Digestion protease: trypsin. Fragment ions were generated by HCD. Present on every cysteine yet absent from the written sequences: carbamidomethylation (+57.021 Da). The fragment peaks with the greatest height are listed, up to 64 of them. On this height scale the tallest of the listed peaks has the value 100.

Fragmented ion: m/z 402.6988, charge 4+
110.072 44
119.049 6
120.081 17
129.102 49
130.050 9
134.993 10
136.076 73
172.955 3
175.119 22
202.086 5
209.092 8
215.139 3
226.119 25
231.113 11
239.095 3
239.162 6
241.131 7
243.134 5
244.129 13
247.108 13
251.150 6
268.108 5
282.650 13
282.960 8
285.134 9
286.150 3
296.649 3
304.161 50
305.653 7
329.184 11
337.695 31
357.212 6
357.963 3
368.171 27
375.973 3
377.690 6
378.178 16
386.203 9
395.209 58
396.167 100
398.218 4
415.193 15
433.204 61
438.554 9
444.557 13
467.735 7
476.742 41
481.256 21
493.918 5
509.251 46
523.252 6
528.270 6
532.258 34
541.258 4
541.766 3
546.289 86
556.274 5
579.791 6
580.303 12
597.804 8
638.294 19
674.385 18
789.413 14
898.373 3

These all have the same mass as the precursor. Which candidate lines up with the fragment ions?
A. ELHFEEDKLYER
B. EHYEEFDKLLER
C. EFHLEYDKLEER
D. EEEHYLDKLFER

EFHLEYDKLEER, listed as C. Match counts for b and y ions: 6 for A, 2 for B, 12 for C and 3 for D.

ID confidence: 99%
Identified fragments: 110.072 imm H | 120.081 imm F | 136.076 imm Y | 175.119 y1 | 215.139 int(LE-CO) | 243.134 int(LE) | 244.129 int(DK) | 251.150 int(HL) | 285.134 int(FH) | 286.150 y2-H2O | 304.161 y2 | 329.184 y5-NH3(2+) | 337.695 y5(2+) | 357.212 int(DKL) | 386.203 y6-H2O(2+) | 395.209 y6(2+) | 396.167 b3-H2O | 398.218 int(FHL) | 415.193 y3-H2O | 433.204 y3 | 444.557 y10(3+) | 467.735 y7-H2O(2+) | 476.742 y7(2+) | 509.251 b4-H2O | 532.258 y8-H2O(2+) | 541.258 y8(2+) | 546.289 y4 | 597.804 y9(2+) | 638.294 b5-H2O | 674.385 y5 | 789.413 y6